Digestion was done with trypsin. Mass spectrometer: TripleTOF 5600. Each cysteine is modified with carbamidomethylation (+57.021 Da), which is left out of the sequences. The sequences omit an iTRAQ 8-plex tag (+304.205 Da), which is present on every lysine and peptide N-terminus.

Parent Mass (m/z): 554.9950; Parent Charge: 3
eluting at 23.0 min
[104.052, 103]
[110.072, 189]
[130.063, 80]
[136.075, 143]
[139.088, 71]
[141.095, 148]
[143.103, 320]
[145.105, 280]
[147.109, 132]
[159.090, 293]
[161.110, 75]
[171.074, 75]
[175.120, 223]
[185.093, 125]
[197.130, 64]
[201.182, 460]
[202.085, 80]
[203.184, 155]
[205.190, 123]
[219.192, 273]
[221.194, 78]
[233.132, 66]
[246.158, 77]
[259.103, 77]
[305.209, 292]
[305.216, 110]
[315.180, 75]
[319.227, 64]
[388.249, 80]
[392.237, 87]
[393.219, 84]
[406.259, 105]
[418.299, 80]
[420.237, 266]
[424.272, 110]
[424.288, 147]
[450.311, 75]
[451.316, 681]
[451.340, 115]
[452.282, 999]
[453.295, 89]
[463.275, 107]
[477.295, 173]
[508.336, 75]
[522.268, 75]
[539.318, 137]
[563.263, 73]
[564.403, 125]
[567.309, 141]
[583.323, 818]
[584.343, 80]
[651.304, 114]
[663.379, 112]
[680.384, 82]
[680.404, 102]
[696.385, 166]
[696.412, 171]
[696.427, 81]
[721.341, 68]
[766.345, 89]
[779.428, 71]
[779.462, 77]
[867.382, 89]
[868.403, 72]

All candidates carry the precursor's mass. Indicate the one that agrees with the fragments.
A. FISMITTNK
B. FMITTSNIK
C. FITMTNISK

The answer is B. b and y ions matched: 2 for A, 5 for B and 2 for C.

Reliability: 0.99
Fragment ions: 104.05 (Imm-M), 305.22 (tag ion), 424.29 (a1), 451.32 (y1), 452.28 (b1), 564.40 (y2), 583.32 (b2), 696.41 (b3)